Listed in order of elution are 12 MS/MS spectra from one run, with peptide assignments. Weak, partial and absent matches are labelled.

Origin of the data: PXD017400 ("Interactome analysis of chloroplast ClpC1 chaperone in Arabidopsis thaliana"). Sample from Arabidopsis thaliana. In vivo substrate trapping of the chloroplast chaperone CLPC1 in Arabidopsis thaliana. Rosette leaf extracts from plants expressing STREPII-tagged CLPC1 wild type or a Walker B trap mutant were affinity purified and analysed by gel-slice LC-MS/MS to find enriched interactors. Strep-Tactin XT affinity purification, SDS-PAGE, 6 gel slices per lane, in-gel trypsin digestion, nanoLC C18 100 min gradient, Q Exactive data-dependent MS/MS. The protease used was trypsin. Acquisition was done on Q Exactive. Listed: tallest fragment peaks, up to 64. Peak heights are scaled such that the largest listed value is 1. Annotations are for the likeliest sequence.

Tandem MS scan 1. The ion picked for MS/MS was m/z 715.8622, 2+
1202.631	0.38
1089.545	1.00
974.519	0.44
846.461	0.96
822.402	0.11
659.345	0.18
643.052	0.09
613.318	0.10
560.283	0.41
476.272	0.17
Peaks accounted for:
* 1089.545 = y11
* 846.461 = y8
* 974.519 = y10
* 1202.631 = y12
* 476.272 = y4
* 613.318 = PSSVEL internal
Assignment: NNIDGAPSSVELSK - 90%
Monoisotopic mass: 1429.7049 Da
Residues whose order the peaks leave open: G5-A6, P7-V10, E11-K14

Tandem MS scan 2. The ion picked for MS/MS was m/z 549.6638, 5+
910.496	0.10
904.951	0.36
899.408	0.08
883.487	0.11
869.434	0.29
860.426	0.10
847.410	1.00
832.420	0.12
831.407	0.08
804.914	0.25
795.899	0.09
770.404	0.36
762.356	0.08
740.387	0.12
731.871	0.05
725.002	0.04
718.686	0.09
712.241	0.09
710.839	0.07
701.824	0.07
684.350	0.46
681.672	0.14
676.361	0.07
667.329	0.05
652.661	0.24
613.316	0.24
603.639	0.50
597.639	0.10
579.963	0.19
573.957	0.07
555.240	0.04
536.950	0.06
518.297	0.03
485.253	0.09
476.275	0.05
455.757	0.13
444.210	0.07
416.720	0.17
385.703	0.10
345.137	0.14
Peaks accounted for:
* 603.639 = y15(3+)
* 904.951 = y15(2+)
* 869.434 = y14(2+)
* 804.914 = y13(2+)
* 652.661 = y16(3+)
* 579.963 = y14(3+)
* 345.137 = b3
* 681.672 = y17(3+)
* 455.757 = y8(2+)
* 740.387 = y12(2+)
* 910.496 = y8
* 860.426 = y14-H2O(2+)
* 795.899 = y13-H2O(2+)
* 444.210 = b4
* 536.950 = y13(3+)
* 731.871 = y12-NH3(2+)
* 476.275 = y4
* 555.240 = b5-H2O
Assignment: SQEVEESFAEEEFRHPTVHSIEK - 90%
Monoisotopic mass: 2743.2726 Da
Residues whose order the peaks leave open: S1-E3, E12-H15, P16-H19, S20-K23

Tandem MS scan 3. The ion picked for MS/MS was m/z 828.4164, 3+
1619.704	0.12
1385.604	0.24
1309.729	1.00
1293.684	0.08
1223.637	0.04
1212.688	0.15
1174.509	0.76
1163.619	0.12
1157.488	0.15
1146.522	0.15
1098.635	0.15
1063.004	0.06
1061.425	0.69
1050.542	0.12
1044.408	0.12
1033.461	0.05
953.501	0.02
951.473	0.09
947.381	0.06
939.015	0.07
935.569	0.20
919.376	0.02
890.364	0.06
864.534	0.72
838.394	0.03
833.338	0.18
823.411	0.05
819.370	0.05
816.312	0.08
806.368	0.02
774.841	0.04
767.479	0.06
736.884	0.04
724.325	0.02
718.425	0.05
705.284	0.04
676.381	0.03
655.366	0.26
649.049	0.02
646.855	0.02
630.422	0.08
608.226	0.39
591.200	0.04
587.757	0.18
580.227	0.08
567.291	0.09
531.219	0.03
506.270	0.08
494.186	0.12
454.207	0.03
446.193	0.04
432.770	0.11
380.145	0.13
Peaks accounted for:
* 1309.729 = y12
* 1174.509 = b11
* 864.534 = y8
* 1061.425 = b10
* 608.226 = b5
* 655.366 = y12(2+)
* 1385.604 = b13
* 935.569 = y9
* 587.757 = b11(2+)
* 833.338 = b7
* 1098.635 = y10
* 1212.688 = y11
* 1157.488 = b11-NH3
* 1146.522 = a11
* 380.145 = b3
* 494.186 = b4
* 1619.704 = b15
* 1044.408 = b10-NH3
* 432.770 = y8(2+)
* 567.291 = PQGGNL internal
* 506.270 = PHSAI internal
* 630.422 = y6
* 816.312 = b7-NH3
* 947.381 = b9
* 890.364 = b8
* 767.479 = y7
* 591.200 = b5-NH3
* 705.284 = b6
* 774.841 = b14(2+)
* 454.207 = NNPQ internal
* 531.219 = b10(2+)
* 646.855 = y12-NH3(2+)
Assignment: C[Pyro-carbamidomethyl]VHNNPQGGNLPNYAPHSAIVLK - 70%

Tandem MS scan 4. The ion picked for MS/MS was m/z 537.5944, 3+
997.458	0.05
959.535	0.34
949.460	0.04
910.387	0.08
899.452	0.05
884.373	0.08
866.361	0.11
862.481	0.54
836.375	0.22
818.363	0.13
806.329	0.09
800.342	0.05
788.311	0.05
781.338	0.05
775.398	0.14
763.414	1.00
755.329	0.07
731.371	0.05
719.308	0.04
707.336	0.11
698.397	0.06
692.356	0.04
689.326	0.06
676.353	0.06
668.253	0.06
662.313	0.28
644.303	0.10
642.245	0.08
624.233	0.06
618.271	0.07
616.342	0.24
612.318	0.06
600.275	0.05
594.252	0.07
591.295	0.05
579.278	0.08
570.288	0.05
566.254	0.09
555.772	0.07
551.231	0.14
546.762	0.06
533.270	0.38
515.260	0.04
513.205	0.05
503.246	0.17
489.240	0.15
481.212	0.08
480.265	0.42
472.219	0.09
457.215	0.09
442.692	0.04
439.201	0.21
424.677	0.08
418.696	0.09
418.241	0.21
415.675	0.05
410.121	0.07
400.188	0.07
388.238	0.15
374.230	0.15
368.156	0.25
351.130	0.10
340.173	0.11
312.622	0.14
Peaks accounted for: none
Assignment: unassigned

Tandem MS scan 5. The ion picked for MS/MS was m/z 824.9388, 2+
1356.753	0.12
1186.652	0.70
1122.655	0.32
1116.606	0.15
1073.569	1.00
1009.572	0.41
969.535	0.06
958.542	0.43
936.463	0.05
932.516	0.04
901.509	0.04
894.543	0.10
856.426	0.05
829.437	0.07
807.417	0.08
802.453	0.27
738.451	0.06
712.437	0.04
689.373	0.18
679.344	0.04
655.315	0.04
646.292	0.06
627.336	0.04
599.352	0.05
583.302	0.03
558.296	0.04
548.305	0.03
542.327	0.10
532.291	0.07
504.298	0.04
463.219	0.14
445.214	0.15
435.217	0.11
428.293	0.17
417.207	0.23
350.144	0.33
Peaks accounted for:
* 1073.569 = y10
* 1186.652 = y11
* 958.542 = y9
* 1009.572 = y10-CH4SO
* 1122.655 = y11-CH4SO
* 802.453 = y7
* 689.373 = y6
* 428.293 = y4
* 445.214 = b4-H2O
* 463.219 = b4
* 1356.753 = y13
* 542.327 = y5
* 894.543 = y9-CH4SO
* 738.451 = y7-CH4SO
* 558.296 = b5-H2O
* 901.509 = y8
Assignment: EYGLIDGVIM[Oxidation]NPLKA - 99%
Monoisotopic mass: 1647.8542 Da
Residues whose order the peaks leave open: E1-Y2, G3-L4, P12-A15

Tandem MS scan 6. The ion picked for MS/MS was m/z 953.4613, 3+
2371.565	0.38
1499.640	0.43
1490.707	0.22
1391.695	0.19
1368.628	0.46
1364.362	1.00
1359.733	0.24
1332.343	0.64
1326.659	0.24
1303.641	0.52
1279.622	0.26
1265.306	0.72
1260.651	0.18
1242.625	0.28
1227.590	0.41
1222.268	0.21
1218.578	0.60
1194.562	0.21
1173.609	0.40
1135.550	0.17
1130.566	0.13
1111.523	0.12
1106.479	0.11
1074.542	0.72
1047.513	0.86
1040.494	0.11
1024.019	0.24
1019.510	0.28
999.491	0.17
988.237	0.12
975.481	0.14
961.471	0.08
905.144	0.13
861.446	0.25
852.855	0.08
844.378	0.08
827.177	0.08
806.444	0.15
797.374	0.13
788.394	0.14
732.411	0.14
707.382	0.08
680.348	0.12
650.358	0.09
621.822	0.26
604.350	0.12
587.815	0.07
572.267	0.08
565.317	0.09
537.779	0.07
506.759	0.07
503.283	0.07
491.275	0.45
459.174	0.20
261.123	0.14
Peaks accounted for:
* 1047.513 = y9
* 1074.542 = b10
* 1368.628 = y12
* 1499.640 = y13
* 1173.609 = b11
* 1242.625 = b12-H2O
* 621.822 = b12-H2O(2+)
* 861.446 = y7
* 1359.733 = b13
* 1194.562 = y10
* 1260.651 = b12
* 732.411 = y6
* 975.481 = b9
* 680.348 = b13(2+)
* 604.350 = y5
* 844.378 = b8-H2O
* 537.779 = b10(2+)
Assignment: LGFDEGKDIVVSVMSSM[Oxidation]GEEQIC[Propionamide]AVK - 40%

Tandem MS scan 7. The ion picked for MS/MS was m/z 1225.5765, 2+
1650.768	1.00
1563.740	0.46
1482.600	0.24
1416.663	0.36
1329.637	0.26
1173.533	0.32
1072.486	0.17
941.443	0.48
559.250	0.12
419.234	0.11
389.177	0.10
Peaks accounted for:
* 1650.768 = y15
* 941.443 = y8
* 1563.740 = y14
* 1416.663 = y13
* 1173.533 = y10
* 1329.637 = y12
* 1072.486 = y9
* 419.234 = y3
Assignment: SAAEEALQSFSGVTMPN[Ammonia-loss]AEQPFR - 35%

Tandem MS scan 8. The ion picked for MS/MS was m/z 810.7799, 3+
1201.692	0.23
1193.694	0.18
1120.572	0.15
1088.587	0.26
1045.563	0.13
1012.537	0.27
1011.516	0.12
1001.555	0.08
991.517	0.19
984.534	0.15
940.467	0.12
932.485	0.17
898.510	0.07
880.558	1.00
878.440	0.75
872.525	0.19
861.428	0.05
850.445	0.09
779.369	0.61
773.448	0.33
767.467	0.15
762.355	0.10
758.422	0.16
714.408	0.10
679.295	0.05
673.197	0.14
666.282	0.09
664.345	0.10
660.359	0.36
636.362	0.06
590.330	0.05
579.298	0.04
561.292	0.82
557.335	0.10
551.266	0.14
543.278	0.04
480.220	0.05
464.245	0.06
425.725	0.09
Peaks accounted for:
* 880.558 = b8
* 561.292 = y5
* 660.359 = y6
* 773.448 = y7
* 1088.587 = y10
* 872.525 = y8
* 1193.694 = b11-H2O
* 767.467 = b7
* 984.534 = y9-NH3
* 557.335 = b5
* 1001.555 = y9
* 464.245 = y4
* 636.362 = b6-H2O
* 543.278 = y5-H2O
Assignment: KSLDLPLLPFSMSEVLVPTESK - 90%
Monoisotopic mass: 2429.3128 Da
Residues whose order the peaks leave open: K1-L5, P6-L7, P9-M12, T19-K22

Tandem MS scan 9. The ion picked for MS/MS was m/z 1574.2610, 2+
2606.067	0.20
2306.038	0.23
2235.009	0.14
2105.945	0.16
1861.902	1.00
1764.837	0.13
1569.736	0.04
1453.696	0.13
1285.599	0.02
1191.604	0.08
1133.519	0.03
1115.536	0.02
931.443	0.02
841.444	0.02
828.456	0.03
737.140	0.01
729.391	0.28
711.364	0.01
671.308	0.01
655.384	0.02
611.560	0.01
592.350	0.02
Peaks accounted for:
* 1861.902 = y16
* 729.391 = y6
* 2306.038 = y20
* 2105.945 = y18
* 2235.009 = y19
* 1453.696 = y12
* 1764.837 = y15
* 1191.604 = y10
* 828.456 = y7
* 1285.599 = b11
* 841.444 = b7
* 655.384 = b6
* 931.443 = y16(2+)
Assignment: LINSLNWAEDEPPVDFDESFVPSLQER as its M+1 isotope - 90%
Monoisotopic mass: 3145.4880 Da
Residues whose order the peaks leave open: L1-N6, D10-E11, P13-D15, F16-D17, E18-F20, P22-R27

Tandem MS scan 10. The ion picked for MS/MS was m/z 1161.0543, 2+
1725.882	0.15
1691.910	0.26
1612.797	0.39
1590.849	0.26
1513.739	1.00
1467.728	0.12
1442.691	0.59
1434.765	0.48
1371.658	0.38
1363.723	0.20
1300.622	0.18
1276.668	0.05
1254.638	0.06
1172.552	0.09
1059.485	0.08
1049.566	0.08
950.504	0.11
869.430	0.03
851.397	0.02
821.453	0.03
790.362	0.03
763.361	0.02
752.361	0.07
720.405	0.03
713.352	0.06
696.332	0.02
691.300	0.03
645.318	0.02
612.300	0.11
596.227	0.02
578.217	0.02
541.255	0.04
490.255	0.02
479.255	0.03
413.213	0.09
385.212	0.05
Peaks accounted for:
* 1513.739 = y13
* 1442.691 = y12
* 1612.797 = y14
* 1371.658 = y11
* 1300.622 = y10
* 1725.882 = y15
* 1172.552 = y9
* 1059.485 = y8
* 790.362 = b7-H2O
* 691.300 = b6-H2O
* 763.361 = y6-H2O
* 578.217 = b5-H2O
* 490.255 = y4
* 596.227 = b5
Assignment: YTDESLVAAAQLS[Formyl]YQYISDR - 30% or YTDESLVAAAQLSYQYIS[Formyl]DR - 5%

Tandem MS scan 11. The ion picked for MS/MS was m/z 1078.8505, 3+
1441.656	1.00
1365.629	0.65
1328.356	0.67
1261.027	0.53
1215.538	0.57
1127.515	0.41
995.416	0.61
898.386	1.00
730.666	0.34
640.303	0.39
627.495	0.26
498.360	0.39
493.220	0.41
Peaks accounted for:
* 1441.656 = y14
* 898.386 = y9
* 995.416 = b9
* 1127.515 = y11
* 493.220 = y5
* 640.303 = y6
Assignment: DAM[Oxidation]DSFAQLTSSLPSLIVQSTQGSNFN[Deamidated]GSSK - 55%

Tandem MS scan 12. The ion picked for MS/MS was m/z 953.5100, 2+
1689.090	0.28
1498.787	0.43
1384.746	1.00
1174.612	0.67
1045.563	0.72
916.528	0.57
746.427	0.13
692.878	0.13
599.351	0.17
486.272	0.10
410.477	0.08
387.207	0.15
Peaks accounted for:
* 1384.746 = y12
* 1045.563 = y9
* 1174.612 = y10
* 916.528 = y8
* 1498.787 = y14
* 599.351 = y5
* 746.427 = y6
* 692.878 = y12(2+)
* 486.272 = y4
Assignment: LFFGGPLEEGLFLVS[Formyl]PR - 85%
Monoisotopic mass: 1905.0036 Da
Source protein: (thale cress) hypothetical protein (At3g29240, A0A384KBC8)
Location: 196-212
Residues whose order the peaks leave open: L1-F3, P6-L7, G10-L11, V14-R17